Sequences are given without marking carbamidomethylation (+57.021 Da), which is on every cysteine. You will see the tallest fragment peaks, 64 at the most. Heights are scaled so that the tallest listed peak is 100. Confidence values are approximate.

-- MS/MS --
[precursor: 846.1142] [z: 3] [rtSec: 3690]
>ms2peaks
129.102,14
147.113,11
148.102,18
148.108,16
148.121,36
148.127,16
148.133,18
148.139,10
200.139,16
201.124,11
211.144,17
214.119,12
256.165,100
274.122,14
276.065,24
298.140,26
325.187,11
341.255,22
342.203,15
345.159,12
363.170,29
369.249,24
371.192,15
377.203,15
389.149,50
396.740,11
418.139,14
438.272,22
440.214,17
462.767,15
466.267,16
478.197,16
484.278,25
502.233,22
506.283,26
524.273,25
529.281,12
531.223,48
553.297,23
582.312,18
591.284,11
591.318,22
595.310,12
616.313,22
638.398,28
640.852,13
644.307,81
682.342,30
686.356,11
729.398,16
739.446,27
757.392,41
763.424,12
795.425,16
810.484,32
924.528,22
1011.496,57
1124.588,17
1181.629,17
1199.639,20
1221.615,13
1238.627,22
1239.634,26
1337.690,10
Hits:
1. RPSLALTANSSTVNISELSAFTEK: 0.99
Formula: C109H182N30O39
Calculated mass: 2535.3180 Da
Error: +1.1 ppm
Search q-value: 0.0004
Precursor neutral mass: 2535.321 Da
Fragment ions:
m/z 147.113: y1+
m/z 377.203: y3+
m/z 524.273: y4+
m/z 595.310: y5+
m/z 682.342: y6+
m/z 795.425: y7+
m/z 1011.496: y9+
m/z 1124.588: y10+
m/z 1238.627: y11+
m/z 1337.690: y12+
m/z 638.398: b6+
m/z 739.446: b7+
m/z 810.484: b8+
m/z 924.528: b9+
m/z 462.767: b9++
m/z 506.283: b10++
m/z 1199.639: b12+
m/z 763.424: b15++
m/z 129.102: y1-H2O+
m/z 396.740: b8-H2O++
m/z 1181.629: b12-H2O+
m/z 591.318: b12-H2O++
m/z 640.852: b13-H2O++
m/z 1239.634: y11+ isotope

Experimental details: The specimen is from Escherichia coli. Experimental condition: run type: fraction series; strain: K12; material: cells; treatment: photo-leucine labelling and in-cell UV crosslinking; dose: 0.75 mM photo-leucine; time: 22 h growth; medium: M9 minimal medium with 0.2% glucose; extract: membrane fraction, crosslinked peptides enriched by SCX and SEC; fraction: SCX20_SEC10. Digested with trypsin. Spectra were acquired on Orbitrap Fusion Lumos.